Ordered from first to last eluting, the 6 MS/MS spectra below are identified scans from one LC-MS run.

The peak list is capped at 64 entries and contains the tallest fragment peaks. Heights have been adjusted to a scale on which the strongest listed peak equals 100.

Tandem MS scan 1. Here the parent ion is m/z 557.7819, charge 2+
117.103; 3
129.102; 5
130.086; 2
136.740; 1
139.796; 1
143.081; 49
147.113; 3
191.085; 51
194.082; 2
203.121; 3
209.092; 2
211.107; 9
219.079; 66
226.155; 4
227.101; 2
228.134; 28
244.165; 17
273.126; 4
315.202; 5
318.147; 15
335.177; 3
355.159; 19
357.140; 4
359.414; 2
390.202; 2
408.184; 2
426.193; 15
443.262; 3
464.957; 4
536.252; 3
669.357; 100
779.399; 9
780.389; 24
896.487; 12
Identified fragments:
ion	m/z
y1	147.113
y2	244.165
y3	315.202
y4	443.262
y6	669.357
y6++	335.177
y8	896.487
b2	219.079
b3	318.147
y1-H2O	129.102
y1-NH3	130.086
y2-H2O	226.155
y7-H2O	779.399
y7-NH3	780.389
y7-H2O++	390.202
a2	191.085
internal-PE-H2O	209.092
internal-PE	227.101
internal-VQ	228.134
internal-QPE	355.159
Likeliest peptide: SMVQPEQAPK
Reliability: 99%

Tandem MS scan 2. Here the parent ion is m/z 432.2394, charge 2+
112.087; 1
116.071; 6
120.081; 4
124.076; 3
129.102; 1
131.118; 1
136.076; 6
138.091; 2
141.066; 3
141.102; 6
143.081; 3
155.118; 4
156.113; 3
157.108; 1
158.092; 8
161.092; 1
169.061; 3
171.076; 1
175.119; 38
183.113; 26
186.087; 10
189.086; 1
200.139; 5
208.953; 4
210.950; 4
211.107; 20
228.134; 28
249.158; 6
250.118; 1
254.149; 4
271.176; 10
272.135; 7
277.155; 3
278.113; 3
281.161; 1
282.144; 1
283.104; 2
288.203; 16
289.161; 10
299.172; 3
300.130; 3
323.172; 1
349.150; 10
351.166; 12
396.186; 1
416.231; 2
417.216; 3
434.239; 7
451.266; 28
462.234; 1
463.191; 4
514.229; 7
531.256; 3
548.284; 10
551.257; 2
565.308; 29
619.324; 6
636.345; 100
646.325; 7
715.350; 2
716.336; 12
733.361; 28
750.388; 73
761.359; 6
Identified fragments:
ion	m/z
y1	175.119
y2	288.203
y3	451.266
y4	565.308
y5	636.345
y6	750.388
b2	228.134
b3	299.172
y1-H2O	157.108
y1-NH3	158.092
y3-NH3	434.239
y4-NH3	548.284
y5-NH3	619.324
y6-NH3	733.361
b2-NH3	211.107
b3-H2O	281.161
b3-NH3	282.144
b4-NH3	396.186
a2	200.139
a3	271.176
internal-NA	186.087
internal-YI-CO	249.158
internal-NY-CO	250.118
internal-YI	277.155
internal-NY	278.113
internal-NAN	300.130
internal-ANY	349.150
internal-ANYI	462.234
internal-NANY	463.191
immonium R-NH3	112.087
immonium Y	136.076
Likeliest peptide: INANYIR
Reliability: 99%

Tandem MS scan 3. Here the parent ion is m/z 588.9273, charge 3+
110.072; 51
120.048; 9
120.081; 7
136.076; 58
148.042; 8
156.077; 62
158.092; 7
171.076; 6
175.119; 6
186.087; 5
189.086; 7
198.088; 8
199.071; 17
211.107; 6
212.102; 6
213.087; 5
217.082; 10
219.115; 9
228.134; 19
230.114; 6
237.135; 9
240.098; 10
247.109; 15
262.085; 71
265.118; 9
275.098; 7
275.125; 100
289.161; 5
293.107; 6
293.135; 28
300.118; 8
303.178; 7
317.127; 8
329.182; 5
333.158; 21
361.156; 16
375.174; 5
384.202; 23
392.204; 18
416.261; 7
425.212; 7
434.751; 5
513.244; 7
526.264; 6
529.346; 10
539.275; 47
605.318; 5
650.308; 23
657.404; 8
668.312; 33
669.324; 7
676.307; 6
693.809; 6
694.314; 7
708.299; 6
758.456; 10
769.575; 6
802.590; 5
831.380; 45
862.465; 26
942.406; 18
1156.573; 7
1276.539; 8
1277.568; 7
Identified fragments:
ion	m/z
y1	156.077
y2	293.135
y3	392.204
y4	539.275
y5	668.312
y6	831.380
y10	1276.539
b3	262.085
b4	361.156
y2-H2O	275.125
y5-H2O	650.308
y7-NH3	942.406
y11-H2O++	693.809
b3-CH4SO	198.088
b5-CH4SO	425.212
b6-CH4SO	526.264
a4	333.158
internal-TS-H2O	171.076
internal-TS	189.086
internal-SE-H2O	199.071
internal-QT-H2O	212.102
internal-SE	217.082
internal-M(ox)V-CO	219.115
internal-VQ	228.134
internal-QT	230.114
internal-VH	237.135
internal-M(ox)V	247.109
internal-VQT	329.182
internal-FVH	384.202
internal-EFVH	513.244
immonium H	110.072
immonium F	120.081
immonium Y	136.076
y11-H2O++ 13C	694.314
Likeliest peptide: GGM(ox)VQTSEQYEFVHH
Reliability: 99%

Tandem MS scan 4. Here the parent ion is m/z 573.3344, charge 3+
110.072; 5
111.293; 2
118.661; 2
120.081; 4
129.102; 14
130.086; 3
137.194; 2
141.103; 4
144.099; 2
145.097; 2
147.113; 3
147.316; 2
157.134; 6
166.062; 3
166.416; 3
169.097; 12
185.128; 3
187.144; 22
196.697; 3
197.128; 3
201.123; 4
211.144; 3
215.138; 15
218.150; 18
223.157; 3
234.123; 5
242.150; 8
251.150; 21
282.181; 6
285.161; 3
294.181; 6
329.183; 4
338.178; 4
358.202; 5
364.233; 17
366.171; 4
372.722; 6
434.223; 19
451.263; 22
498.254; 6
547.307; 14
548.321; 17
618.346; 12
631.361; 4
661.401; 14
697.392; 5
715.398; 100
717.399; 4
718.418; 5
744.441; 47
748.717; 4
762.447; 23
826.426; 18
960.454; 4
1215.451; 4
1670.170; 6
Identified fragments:
ion	m/z
y1	147.113
y2	218.150
y4	434.223
y5	547.307
y6	618.346
y7	715.398
y7++	358.202
b2	251.150
b3	364.233
b4	451.263
b5	548.321
b6	661.401
b7	762.447
y1-H2O	129.102
y1-NH3	130.086
y2-NH3	201.123
y3-H2O	329.183
y7-H2O	697.392
y8-NH3	826.426
b7-H2O	744.441
b7-H2O++	372.722
a2	223.157
internal-PA-CO	141.103
internal-AL-CO	157.134
internal-PA	169.097
internal-AL	185.128
internal-IT-CO	187.144
internal-IT-H2O	197.128
internal-PI	211.144
internal-IT	215.138
internal-LQ	242.150
internal-PAL	282.181
internal-PALSE	498.254
immonium H	110.072
Likeliest peptide: IHLSPITLQPALSEAK
Reliability: 99%

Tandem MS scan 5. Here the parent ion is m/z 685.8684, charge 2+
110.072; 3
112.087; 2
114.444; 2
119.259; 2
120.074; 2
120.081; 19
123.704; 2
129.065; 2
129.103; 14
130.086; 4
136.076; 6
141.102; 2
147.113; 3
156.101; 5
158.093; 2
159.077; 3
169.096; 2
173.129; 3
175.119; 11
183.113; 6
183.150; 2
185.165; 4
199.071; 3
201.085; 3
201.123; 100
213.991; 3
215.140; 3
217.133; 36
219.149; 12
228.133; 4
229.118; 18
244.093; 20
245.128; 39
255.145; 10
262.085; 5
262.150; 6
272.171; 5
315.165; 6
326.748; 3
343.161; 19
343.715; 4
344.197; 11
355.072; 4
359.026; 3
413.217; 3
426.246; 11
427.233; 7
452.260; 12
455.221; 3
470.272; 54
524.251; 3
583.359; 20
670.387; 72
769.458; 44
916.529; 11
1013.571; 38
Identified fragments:
ion	m/z
y1	175.119
y2	272.171
y4	470.272
y5	583.359
y6	670.387
y7	769.458
y8	916.529
y9	1013.571
b2	229.118
y1-NH3	158.093
y2-NH3	255.145
y4-H2O	452.260
a2	201.123
internal-PF-CO	217.133
internal-PF	245.128
internal-PFV	344.197
immonium R-NH3	112.087
immonium F	120.081
Likeliest peptide: N(deam)IEPFVSIPTPR
Reliability: 99%

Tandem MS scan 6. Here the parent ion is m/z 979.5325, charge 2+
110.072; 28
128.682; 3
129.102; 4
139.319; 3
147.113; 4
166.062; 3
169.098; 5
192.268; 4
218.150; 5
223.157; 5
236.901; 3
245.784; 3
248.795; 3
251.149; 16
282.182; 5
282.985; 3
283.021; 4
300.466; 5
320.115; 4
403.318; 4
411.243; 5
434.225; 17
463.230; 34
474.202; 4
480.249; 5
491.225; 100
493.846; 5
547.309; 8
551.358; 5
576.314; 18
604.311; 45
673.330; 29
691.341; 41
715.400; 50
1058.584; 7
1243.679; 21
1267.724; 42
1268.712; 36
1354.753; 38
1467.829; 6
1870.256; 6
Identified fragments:
ion	m/z
y1	147.113
y2	218.150
y4	434.225
y5	547.309
y7	715.400
y12	1267.724
y13	1354.753
b4	491.225
b5	604.311
b6	691.341
b11	1243.679
y1-H2O	129.102
b4-NH3	474.202
b6-H2O	673.330
a4	463.230
a5	576.314
internal-PA	169.098
internal-IH-CO	223.157
internal-IH	251.149
internal-PAL	282.182
immonium H	110.072
Likeliest peptide: (pyro)-QEIHLSPITLQPALSEAK
Reliability: 90%

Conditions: The sample derives from Homo sapiens. Fragmentation | HCD.